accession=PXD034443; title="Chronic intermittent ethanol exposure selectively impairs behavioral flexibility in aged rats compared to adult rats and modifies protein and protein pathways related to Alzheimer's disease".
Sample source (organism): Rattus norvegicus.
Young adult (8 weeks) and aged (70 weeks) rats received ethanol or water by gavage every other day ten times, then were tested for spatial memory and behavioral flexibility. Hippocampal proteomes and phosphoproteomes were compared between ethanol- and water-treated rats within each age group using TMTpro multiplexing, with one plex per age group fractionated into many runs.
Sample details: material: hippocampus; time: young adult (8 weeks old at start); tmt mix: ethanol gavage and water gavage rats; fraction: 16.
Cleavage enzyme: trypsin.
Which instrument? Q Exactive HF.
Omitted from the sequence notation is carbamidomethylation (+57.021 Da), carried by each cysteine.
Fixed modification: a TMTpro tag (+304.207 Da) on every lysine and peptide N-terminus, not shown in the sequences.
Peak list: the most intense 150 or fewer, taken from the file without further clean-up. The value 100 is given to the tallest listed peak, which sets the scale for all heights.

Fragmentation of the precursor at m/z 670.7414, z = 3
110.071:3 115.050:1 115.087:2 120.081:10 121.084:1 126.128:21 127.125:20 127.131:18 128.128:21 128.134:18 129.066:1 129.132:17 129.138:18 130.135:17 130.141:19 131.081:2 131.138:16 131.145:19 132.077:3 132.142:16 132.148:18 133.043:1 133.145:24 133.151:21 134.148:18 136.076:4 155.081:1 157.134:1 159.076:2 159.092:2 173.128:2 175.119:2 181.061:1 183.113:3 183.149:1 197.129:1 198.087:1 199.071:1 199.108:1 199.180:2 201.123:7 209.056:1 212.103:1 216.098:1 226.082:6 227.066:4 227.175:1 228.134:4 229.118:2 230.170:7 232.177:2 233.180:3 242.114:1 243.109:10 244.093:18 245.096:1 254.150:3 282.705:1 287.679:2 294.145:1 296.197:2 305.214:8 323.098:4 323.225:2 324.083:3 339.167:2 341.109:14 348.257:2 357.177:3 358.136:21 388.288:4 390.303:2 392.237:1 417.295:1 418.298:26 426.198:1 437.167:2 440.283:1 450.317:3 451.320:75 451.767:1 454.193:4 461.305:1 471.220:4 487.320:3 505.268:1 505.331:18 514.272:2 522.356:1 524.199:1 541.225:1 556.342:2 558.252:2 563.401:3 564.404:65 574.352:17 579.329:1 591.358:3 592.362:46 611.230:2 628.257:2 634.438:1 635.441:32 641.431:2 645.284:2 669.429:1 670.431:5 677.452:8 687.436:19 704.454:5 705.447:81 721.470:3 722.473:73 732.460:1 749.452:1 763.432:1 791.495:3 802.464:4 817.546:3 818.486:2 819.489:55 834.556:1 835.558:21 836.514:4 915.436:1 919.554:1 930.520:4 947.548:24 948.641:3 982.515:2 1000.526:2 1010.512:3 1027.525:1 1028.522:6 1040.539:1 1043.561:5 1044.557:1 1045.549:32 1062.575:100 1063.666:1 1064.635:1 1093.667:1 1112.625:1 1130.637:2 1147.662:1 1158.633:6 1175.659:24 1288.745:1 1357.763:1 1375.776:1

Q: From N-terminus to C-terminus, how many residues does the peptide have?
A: Number of residues: 13.

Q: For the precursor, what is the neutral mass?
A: The expression (m/z − 1.00728) × 3 evaluates to 2009.202 Da.

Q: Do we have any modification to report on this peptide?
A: No modification to report.

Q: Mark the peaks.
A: 126.13 = tag reporter, 127.13 = tag reporter, 127.13 = tag reporter, 128.13 = tag reporter, 128.13 = tag reporter, 129.13 = tag reporter, 129.14 = tag reporter, 130.14 = tag reporter, 130.14 = tag reporter, 131.08 = internal SA-CO, 131.14 = tag reporter, 131.15 = tag reporter, 132.14 = tag reporter, 132.15 = tag reporter, 133.15 = tag reporter, 133.15 = tag reporter, 134.15 = tag reporter, 159.08 = internal SA, 173.13 = internal SL-CO, 183.11 = internal SL-H2O, 199.18 = internal LL-CO, 201.12 = internal SL, 216.10 = internal QD-CO, 227.18 = internal LL, 228.13 = internal LN, 229.12 = internal DL, 243.11 = internal NQ, 244.09 = internal QD, 245.10 = internal QD M+1, 282.71 = y2++, 305.21 = tag ion, 357.18 = internal QDL, 358.14 = internal NQD, 390.30 = a1, 418.30 = b1, 451.32 = y1, 471.22 = internal LNQD, 487.32 = b2-H2O, 505.33 = b2, 564.40 = y2, 574.35 = b3-H2O, 592.36 = b3, 635.44 = y3, 677.45 = a4, 687.44 = b4-H2O, 705.45 = b4, 722.47 = y4, 791.50 = a5, 802.46 = b5-NH3, 817.55 = y5-H2O, 819.49 = b5, 835.56 = y5, 919.55 = a6, 930.52 = b6-NH3, 947.55 = b6, 948.64 = y6, 1045.55 = b7-NH3, 1062.58 = b7, 1063.67 = y7, 1147.66 = a8, 1158.63 = b8-NH3, 1175.66 = b8, 1288.75 = b9, 1357.76 = b10-H2O, 1375.78 = b10

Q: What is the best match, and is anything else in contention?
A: LSSLNQDLLSALK
Chance of being right: 99%

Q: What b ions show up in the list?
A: b1, b2, b3, b4, b5, b6, b7, b8, b9 and b10.

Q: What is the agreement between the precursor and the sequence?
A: The m/z should be 670.7412 in theory, so the error is +0.3 ppm.

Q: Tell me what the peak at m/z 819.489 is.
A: The annotation at m/z 819.489 is b5, which stands for the first 5 residues (LSSLN), charge 1+.